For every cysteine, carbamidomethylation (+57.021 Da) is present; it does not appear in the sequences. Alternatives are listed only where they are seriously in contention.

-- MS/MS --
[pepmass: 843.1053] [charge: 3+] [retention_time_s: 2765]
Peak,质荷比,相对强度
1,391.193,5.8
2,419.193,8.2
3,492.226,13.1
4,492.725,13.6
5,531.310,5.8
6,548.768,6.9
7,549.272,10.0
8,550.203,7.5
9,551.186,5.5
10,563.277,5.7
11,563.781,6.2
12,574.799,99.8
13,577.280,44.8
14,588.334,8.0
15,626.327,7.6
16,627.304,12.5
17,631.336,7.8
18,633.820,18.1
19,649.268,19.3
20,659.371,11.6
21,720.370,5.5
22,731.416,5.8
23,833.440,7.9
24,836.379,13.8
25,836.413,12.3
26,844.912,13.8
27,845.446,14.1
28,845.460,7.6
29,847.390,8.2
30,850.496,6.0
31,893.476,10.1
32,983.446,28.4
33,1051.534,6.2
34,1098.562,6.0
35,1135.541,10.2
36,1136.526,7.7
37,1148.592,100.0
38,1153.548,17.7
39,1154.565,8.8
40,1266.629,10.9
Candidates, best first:
* TPTSSFTNFLGLIPSAYAAGLDGVK - high, 90%
PTMs: none | Explained intensity: 56% | Bond coverage: 10 of 24 | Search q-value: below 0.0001 | Measured neutral mass: 2526.294 Da | Order taken from the database: T1-N8, L10-G11, S15-A16, Y17-A18, L21-K25
Peak labels: 419.193: internal PSAY | 531.310: y5 | 574.799: y12^2 | 588.334: y6 | 631.336: y13^2 | 659.371: y7 | 836.379: b8 | 893.476: y9 | 983.446: b9 | 1051.534: y11 | 1135.541: b11-H2O | 1136.526: b11-NH3 | 1148.592: y12 | 1153.548: b11 | 1266.629: b12

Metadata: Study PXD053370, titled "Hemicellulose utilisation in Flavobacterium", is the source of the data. Organism: Flavobacterium sp. F52. Conditions of this sample: material: whole cells; medium: minimal A medium with glucose. Enzymatic digestion was performed using trypsin. The peptides were measured on Orbitrap Fusion.